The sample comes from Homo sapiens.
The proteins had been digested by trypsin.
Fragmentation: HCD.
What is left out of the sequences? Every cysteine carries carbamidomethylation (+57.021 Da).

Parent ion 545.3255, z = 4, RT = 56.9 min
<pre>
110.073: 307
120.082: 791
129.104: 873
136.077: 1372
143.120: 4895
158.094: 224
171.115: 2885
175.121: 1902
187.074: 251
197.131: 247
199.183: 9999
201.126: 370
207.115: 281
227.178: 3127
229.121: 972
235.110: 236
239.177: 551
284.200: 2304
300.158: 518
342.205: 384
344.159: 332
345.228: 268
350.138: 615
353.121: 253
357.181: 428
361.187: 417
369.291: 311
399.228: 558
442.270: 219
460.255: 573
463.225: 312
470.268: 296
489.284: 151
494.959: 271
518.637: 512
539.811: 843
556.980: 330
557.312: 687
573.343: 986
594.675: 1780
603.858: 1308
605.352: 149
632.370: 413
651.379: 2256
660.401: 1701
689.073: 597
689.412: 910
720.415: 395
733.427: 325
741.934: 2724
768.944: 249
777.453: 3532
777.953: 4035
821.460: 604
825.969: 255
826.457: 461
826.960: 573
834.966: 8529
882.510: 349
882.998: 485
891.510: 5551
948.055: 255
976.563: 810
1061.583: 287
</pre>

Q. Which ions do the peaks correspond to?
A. imm(F) 120.08 | imm(Y) 136.08 | internal LG-CO 143.12 | y1-NH3 158.09 | internal LG 171.12 | y1 175.12 | internal DA 187.07 | a2 199.18 | internal LD-CO 201.13 | internal AY-CO 207.12 | b2 227.18 | internal LD 229.12 | internal AY 235.11 | b3 284.20 | internal LDA 300.16 | internal LLD 342.21 | y3-NH3 344.16 | internal DAY 350.14 | y3 361.19 | internal GLLD 399.23 | y4 460.26 | internal LDAY 463.23 | y8++ 489.28 | y12+++ 494.96 | y13+++ 518.64 | y9++ 539.81 | y14+++ 556.98 | y5 573.34 | y15+++ 594.68 | y10++ 603.86 | y16+++ 632.37 | y17+++ 651.38 | y11++ 660.40 | y18+++ 689.07 | y18+++ isotope 689.41 | y6 720.42 | y12-NH3++ 733.43 | y12++ 741.93 | y13-NH3++ 768.94 | y13++ 777.45 | y13++ isotope 777.95 | y7 821.46 | y14-H2O++ 825.97 | y14-NH3++ 826.46 | y14-NH3++ isotope 826.96 | y14++ 834.97 | y15-H2O++ 882.51 | y15-NH3++ 883.00 | y15++ 891.51 | y16++ 948.06 | y17++ 976.56 | y9-NH3 1061.58

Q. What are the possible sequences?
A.
* ILGLLDAYLKTRTFLVGER [high, 99%]

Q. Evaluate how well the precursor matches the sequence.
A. Calculated m/z 545.3216 implies an error of +7.2 ppm.

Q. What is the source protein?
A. Elongation factor 1-gamma (EEF1G, P26641), residues 138 to 156.

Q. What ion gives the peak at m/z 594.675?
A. m/z 594.675 is y15+++: the last 15 residues (LDAYLKTRTFLVGER), charge 3+.

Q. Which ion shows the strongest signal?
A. The identity of the m/z 199.183 peak is a2: the first 2 residues (IL), charge 1+, minus CO.